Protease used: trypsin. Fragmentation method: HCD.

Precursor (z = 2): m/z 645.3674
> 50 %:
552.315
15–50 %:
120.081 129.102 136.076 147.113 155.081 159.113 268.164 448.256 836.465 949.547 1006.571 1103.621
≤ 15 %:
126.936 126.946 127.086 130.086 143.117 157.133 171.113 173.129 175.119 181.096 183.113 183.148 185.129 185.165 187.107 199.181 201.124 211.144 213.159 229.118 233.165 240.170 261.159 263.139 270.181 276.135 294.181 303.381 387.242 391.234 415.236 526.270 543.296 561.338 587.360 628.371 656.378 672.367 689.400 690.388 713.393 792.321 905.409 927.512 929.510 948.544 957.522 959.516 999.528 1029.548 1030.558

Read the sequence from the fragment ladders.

The precursor has m/z 645.3674 and charge 2+, which gives a neutral mass of 1288.720 Da.

y ions read from the C-terminal end; the starting point is water plus a proton (19.018):
y1 147.113: +128.095 = K
y2 294.181: +147.068 = F
y3 391.234: +97.053 = P
y4 448.256: +57.022 = G
y5 561.338: +113.082 = L/I
y6 689.400: +128.062 = Q
y7 836.465: +147.065 = F
y8 949.547: +113.082 = L/I
y9 1006.571: +57.024 = G
y10 1103.621: +97.050 = P
Last y ion to whole peptide (MH+): 186.11 = a gap that may be S + V (this step gives no order)

What the steps support is <186.11>PGLFQLGPFK; they leave the rest open. L stands for leucine or isoleucine, which have the same mass.

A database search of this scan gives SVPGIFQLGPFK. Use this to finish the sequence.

186.11 Da is SV, whose residues add up to 186.100.
Peptide mass: 1288.718 Da (calculated).

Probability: 99%
Annotated peaks: 120.081: immonium F, 127.086: PG-CO internal, 129.102: y1-H2O, 130.086: y1-NH3, 143.117: GI-CO internal, 147.113: y1, 155.081: PG internal, 159.113: a2, 171.113: GI internal, 187.107: b2, 233.165: IF-CO internal, 261.159: IF internal, 268.164: PGI internal, 276.135: FQ internal, 294.181: y2, 391.234: y3, 415.236: PGIF internal, 448.256: y4, 552.315: y10 2+, 561.338: y5, 656.378: PGIFQL internal, 672.367: y6-NH3, 689.400: y6, 836.465: y7, 949.547: y8, 1006.571: y9, 1103.621: y10